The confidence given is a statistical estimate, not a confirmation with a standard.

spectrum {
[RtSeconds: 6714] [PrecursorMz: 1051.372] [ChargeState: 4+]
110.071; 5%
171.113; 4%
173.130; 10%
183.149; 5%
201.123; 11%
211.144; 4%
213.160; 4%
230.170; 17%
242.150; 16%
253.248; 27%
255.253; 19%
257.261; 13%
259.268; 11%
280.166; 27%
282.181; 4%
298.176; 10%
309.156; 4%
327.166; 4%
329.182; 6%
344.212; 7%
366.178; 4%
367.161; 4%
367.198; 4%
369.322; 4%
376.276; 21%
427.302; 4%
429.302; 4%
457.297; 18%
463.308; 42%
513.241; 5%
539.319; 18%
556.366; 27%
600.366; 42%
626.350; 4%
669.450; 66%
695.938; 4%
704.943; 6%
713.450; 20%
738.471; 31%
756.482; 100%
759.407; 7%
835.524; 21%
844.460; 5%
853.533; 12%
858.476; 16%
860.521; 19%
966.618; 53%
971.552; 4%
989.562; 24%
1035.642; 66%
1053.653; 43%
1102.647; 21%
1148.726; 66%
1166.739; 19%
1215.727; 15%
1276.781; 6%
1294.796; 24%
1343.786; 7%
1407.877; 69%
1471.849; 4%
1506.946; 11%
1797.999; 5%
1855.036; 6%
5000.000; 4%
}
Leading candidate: (tmt)-NIVLSPLSLQLVLSIIAAGSEGPTQQQLLEFLHSK(tmt)
Confidence in the match: 90%
Explained intensity: 87%
Bond coverage: 24 of 34
Source protein: Serpin domain-containing protein (KIW84_051541, A0A9D4WMC9)
Residues: 31-65
Organism: Pisum sativum
Neutral mass: 4201.459 Da
Stretches of unproven order: L13-E21, P23-Q25
Peak assignments: 376.28 = y1; 463.31 = y2; 600.37 = y3; 713.45 = y4; 860.52 = y5; 989.56 = y6; 1102.65 = y7; 1215.73 = y8; 1343.79 = y9; 1471.85 = y10; 1798.00 = y13; 1855.04 = y14; 344.21 = b1; 457.30 = b2; 556.37 = b3; 669.45 = b4; 756.48 = b5; 853.53 = b6; 966.62 = b7; 1053.65 = b8; 1166.74 = b9; 1294.80 = b10; 1407.88 = b11; 1506.95 = b12; 971.55 = y6-H2O; 738.47 = b5-H2O; 835.52 = b6-H2O; 1035.64 = b8-H2O; 1148.73 = b9-H2O; 1276.78 = b10-H2O; 429.30 = a2; 173.13 = internal-LS-CO; 183.15 = internal-PL-CO; 201.12 = internal-LS; 211.14 = internal-PL; 213.16 = internal-IV; 242.15 = internal-LQ; 280.17 = internal-LSP-H2O; 298.18 = internal-LSP; 309.16 = internal-PTQ-H2O; 327.17 = internal-PTQ; 329.18 = internal-SLQ; 539.32 = internal-PLSLQ; 110.07 = imm H; 230.17 = cleaved tag

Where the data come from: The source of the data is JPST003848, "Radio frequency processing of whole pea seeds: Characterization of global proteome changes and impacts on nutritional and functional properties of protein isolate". Species: Lathyrus oleraceus subsp. oleraceus. Sample conditions: material: seed protein isolate. Enzyme used for proteolysis: trypsin. Recorded on Q Exactive.